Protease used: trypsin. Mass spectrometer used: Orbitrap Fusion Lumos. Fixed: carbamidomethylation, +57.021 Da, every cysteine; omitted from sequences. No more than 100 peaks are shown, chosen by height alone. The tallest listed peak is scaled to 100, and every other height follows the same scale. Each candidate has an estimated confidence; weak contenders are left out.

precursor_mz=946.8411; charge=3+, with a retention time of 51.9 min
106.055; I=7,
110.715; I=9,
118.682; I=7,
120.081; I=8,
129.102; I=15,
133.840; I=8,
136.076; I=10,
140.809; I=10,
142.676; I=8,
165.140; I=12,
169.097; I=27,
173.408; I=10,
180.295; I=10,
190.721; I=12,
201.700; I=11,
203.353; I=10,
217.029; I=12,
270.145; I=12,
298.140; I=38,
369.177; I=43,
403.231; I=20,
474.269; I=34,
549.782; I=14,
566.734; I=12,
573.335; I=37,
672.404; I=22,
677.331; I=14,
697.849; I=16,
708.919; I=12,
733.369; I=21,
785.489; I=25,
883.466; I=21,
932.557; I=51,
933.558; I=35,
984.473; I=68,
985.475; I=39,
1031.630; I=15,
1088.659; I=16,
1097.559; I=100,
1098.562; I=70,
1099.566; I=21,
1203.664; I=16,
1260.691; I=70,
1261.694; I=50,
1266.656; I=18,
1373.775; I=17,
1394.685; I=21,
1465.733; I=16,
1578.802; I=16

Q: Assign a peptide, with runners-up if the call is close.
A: VDAQADRIDIPAEALGN[Deamidated]GVFIVVAQGAK
Confidence: confident

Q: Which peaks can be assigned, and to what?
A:
- 403.231: y4
- 474.269: y5
- 573.335: y6
- 672.404: y7
- 785.489: y8
- 932.557: y9
- 1031.630: y10
- 1088.659: y11
- 1203.664: y12
- 1260.691: y13
- 1373.775: y14
- 984.473: b9
- 1097.559: b10
- 1394.685: b13
- 697.849: b13^2+
- 1465.733: b14
- 733.369: b14^2+
- 1578.802: b15
- 129.102: y1-H2O
- 169.097: int. PA
- 298.140: int. PAE
- 369.177: int. PAEA
- 120.081: immonium F
- 933.558: y9 M+1
- 985.475: b9 M+1
- 1098.562: b10 M+1
- 1099.566: b10 M+2
- 1261.694: y13 M+1

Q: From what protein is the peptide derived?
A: Uncharacterized protein (PIOMA14_I_1943, A0A0S3ULU7), residues 380 to 407 (not unique: other genes encoding it, 4).

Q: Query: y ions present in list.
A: y4, y5, y6, y7, y8, y9, y10, y11, y12, y13 and y14.

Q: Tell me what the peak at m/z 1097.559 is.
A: Ion: b10. m/z: 1097.559. Corresponds to the first 10 residues (VDAQADRIDI), charge 1+.